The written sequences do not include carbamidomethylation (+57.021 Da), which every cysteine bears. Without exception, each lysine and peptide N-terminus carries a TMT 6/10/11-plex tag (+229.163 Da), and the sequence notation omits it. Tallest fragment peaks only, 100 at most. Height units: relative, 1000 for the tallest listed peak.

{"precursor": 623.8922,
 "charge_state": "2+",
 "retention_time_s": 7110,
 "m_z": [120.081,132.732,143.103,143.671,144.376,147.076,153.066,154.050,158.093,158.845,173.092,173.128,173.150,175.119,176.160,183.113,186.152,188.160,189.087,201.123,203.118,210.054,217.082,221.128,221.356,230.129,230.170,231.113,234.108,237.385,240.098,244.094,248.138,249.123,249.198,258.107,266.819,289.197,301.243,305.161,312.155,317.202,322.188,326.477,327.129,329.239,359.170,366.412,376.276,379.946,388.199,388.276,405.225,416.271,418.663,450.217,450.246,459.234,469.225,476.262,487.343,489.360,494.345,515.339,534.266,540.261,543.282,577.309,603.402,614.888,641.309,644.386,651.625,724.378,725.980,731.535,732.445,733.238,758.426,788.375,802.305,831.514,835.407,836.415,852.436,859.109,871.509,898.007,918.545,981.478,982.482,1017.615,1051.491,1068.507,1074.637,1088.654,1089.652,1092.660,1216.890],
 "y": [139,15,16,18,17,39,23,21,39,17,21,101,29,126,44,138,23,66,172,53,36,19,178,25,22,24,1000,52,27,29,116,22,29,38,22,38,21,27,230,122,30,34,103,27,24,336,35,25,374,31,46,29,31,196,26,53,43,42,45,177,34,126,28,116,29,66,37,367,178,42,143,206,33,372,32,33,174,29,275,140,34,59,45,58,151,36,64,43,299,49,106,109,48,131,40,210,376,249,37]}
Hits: {"VSVENIK": 0.99}
Formula: C50[13C]8H101N11[15N]2O16
Precursor mass error: +0.0 ppm
Explained intensity: 39%
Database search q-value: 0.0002
Matched peaks:
whole tag: 230.170
a1+: 301.243
b1+: 329.239
y1+: 376.276
a2+: 388.276
b2+: 416.271
a3+: 487.343
y2+: 489.360
b3+: 515.339
y3+: 603.402
precursor-H2O++: 614.888
b4+: 644.386
y4+: 732.445
b5+: 758.426
y5+: 831.514
b6+: 871.509
y6+: 918.545

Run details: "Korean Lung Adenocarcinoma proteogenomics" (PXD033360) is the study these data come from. The sample was sourced from Homo sapiens. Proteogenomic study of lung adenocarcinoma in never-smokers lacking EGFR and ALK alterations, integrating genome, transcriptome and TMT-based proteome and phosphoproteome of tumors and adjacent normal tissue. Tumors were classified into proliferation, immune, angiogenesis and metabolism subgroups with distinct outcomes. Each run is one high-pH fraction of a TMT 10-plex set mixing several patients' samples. Sample details: material: lung tissue; clinical group: never-smoker lung adenocarcinoma without EGFR or ALK alteration; extract: tryptic peptides, high-pH reversed-phase fraction, global proteome; fraction: 4. The enzyme used for digestion was trypsin. Peptides were fragmented with HCD and the spectra were recorded on Q Exactive.